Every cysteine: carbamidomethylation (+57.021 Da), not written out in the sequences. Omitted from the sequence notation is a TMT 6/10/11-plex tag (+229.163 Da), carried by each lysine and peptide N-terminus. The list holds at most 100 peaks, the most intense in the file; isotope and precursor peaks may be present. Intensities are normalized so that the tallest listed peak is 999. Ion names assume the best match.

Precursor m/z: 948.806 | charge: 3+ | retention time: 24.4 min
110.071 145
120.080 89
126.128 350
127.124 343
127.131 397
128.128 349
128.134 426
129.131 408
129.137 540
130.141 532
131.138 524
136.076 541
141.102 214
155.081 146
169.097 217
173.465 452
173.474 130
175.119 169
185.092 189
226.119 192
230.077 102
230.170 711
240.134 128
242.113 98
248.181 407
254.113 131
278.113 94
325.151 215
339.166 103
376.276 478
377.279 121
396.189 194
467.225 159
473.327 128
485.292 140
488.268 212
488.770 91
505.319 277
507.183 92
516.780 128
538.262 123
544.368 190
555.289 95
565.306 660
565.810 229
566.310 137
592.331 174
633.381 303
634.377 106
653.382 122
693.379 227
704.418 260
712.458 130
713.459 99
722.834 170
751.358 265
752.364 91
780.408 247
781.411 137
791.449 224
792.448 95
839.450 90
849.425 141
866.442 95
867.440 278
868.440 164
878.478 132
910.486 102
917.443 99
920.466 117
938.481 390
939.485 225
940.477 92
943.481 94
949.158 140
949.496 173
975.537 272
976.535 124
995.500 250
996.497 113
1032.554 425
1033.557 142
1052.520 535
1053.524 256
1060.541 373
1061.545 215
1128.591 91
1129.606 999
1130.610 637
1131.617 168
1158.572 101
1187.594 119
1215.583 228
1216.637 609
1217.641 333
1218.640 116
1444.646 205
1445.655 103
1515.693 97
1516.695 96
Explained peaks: 1129.606 y9, 230.170 whole tag, 565.306 y9++, 1130.610 y9 isotope, 1216.637 y10, 136.076 immonium Y, 129.137 reporter, 1052.520 b10, 130.141 reporter, 131.138 reporter, 376.276 y1, 128.134 reporter, 1032.554 y8, 129.131 reporter, 127.131 reporter, 938.481 b8, 126.128 reporter, 128.128 reporter, 127.124 reporter, 1217.641 y10 isotope, 633.381 y3, 867.440 b7, 505.319 y2, 975.537 y7, 704.418 y4, 1053.524 b10 isotope, 995.500 b9, 780.408 b6, 565.810 y9++ isotope, 1215.583 b11, 693.379 b5, 939.485 b8 isotope, 791.449 y5, 488.268 y7++, 1444.646 b13, 185.092 internal SP, 592.331 b4, 1131.617 y9 2nd isotope, 868.440 b7 isotope, 155.081 internal PG, 1033.557 y8 isotope, 849.425 b7-H2O, 566.310 y9++ 2nd isotope, 781.411 b6 isotope, 878.478 y6, 516.780 y8++, 976.535 y7 isotope, 377.279 y1 isotope, 1187.594 a11, 920.466 b8-H2O, 1218.640 y10 2nd isotope, 996.497 b9 isotope, 339.166 internal SPGP, 1445.655 b13 isotope, 230.077 internal ND, 910.486 a8, 242.113 internal SPG, 1515.693 b14, 1516.695 b14 isotope, 792.448 y5 isotope, 278.113 internal YN, 488.770 y7++ isotope, 839.450 a7, 120.080 immonium F
Possible identities: {"AGSFTSSAGGYNDAISPGPSSAQEK": "99%"}
Modifications: only the fixed ones
Formula: C116[13C]8H192N30[15N]2O44
Monoisotopic mass: 2843.3979 Da
Explained intensity: 74%
Cleavages seen: 20 of 24
Protein match: Mso1 N-terminal domain-containing protein (CTHT_0061660, G0SFD5)
Residues: 136-160
Order taken from the database: A1-F4, N12-D13

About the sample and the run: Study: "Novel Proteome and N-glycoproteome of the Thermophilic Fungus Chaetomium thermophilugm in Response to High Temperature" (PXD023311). The sample under study is from Thermochaetoides thermophila. Sample details: strain: CGMCC 3.17990; material: mycelium; medium: CCM medium; time: 3 days growth; temperature: 30, 50 and 55 °C mixed in one TMT set; fraction: 2. The digestion used trypsin. Acquisition details: instrument Q Exactive Plus, fragmentation HCD.